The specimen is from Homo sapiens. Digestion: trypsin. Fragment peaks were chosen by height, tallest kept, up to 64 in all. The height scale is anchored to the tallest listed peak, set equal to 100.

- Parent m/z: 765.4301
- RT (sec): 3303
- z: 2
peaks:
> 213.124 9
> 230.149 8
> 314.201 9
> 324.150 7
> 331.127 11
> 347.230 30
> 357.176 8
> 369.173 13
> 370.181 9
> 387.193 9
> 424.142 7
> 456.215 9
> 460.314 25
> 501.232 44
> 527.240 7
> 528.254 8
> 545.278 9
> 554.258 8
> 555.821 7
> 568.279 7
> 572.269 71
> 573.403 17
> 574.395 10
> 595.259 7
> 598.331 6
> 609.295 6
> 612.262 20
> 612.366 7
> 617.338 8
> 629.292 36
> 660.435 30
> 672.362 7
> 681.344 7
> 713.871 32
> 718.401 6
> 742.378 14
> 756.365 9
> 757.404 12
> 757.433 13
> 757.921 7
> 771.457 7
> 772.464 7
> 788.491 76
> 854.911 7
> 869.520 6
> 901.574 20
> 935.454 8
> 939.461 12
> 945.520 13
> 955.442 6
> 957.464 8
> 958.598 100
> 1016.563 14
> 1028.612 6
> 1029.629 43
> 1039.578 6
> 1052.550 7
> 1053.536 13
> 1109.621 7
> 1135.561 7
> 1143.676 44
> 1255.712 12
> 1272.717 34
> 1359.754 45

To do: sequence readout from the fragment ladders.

With a charge of 2+, the precursor at m/z 765.4301 amounts to 1528.846 Da as a neutral molecule.

The y ions, taken from the C-terminus, build up from water plus a proton (19.018):
y(n) 347.230: +328.212 = a stretch that the mass alone does not identify
y(n) 460.314: +113.084 = L/I
y(n) 573.403: +113.089 = L/I
y(n) 660.435: +87.032 = S
y(n) 788.491: +128.056 = Q
y(n) 901.574: +113.083 = L/I
y(n) 958.598: +57.024 = G
y(n) 1029.629: +71.031 = A
y(n) 1143.676: +114.047 = N
y(n) 1272.717: +129.041 = E
y(n) 1359.754: +87.037 = S
Beyond the last y ion, up to the whole peptide (MH+): 170.10 = L/I with the terminal +57.02

b series, N-terminal residue first, counted from a proton (1.007):
b(n) 387.193: +386.186 = a stretch that the mass alone does not identify
b(n) 501.232: +114.039 = N
b(n) 572.269: +71.037 = A
b(n) 629.292: +57.023 = G
b(n) 742.378: +113.086 = L/I
b(n) 957.464: +215.086 = possibly N + T, or Q + S (order not shown)

The steps fix [Carbamidomethyl]-LSENAGLQSLL[gap 328.212], where a mass stands for residues that they leave open. Any L could be I.

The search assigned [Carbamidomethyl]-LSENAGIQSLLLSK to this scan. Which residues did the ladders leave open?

328.212 = LSK (calculated 328.211)
Total: 1528.846 Da calculated, 1528.846 Da from the precursor.

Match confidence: 90%
Ion assignments:
- 230.149: a2
- 331.127: int SEN
- 347.230: y3
- 387.193: b3
- 460.314: y4
- 501.232: b4
- 554.258: b5-H2O
- 572.269: b5
- 573.403: y5
- 612.262: b6-NH3
- 629.292: b6
- 660.435: y6
- 742.378: b7
- 771.457: y7-NH3
- 788.491: y7
- 901.574: y8
- 939.461: b9-H2O
- 957.464: b9
- 958.598: y9
- 1029.629: y10
- 1052.550: b10-H2O
- 1143.676: y11
- 1272.717: y12
- 1359.754: y13